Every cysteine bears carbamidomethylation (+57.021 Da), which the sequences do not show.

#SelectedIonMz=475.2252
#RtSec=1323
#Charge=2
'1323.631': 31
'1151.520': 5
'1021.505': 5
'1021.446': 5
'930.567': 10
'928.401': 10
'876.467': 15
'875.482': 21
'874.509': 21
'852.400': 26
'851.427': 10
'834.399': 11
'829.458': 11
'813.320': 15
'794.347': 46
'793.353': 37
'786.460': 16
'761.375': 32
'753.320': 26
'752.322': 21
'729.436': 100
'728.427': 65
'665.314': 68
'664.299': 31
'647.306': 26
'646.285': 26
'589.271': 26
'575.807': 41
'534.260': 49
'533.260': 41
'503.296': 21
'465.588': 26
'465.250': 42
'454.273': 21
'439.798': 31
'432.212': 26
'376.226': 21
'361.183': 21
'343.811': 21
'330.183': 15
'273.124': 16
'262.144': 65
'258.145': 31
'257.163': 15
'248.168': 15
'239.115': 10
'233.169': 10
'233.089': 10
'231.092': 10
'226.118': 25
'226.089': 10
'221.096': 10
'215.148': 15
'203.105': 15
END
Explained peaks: 361.18 y3; 432.21 y4; 533.26 y5; 664.30 y6; 793.35 y7; 589.27 b6; 646.29 b7; 258.15 a3
Interpretation: GVEMTAGER
ID confidence: high
PTMs: none
Molecular formula: C37H64N12O15S
Calculated mass: 948.4335 Da
Share of listed intensity explained: 18%
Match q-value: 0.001
From protein: Phosphoacetylglucosamine mutase (pgm3, A0A060VPT7)
Location: 264-272
Protein's organism: Oncorhynchus mykiss
Observed mass: 948.436 Da

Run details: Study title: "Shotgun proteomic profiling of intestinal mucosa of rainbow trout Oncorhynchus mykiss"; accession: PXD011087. The material is from Oncorhynchus mykiss. Conditions of this sample: material: posterior intestinal mucosa; treatment: Yersinia ruckeri biotype 2 (A7959-11) bath exposure; time: 3 days post exposure; extract: FASP tryptic digest. The proteins had been digested by trypsin. Instrument of acquisition: TripleTOF 5600.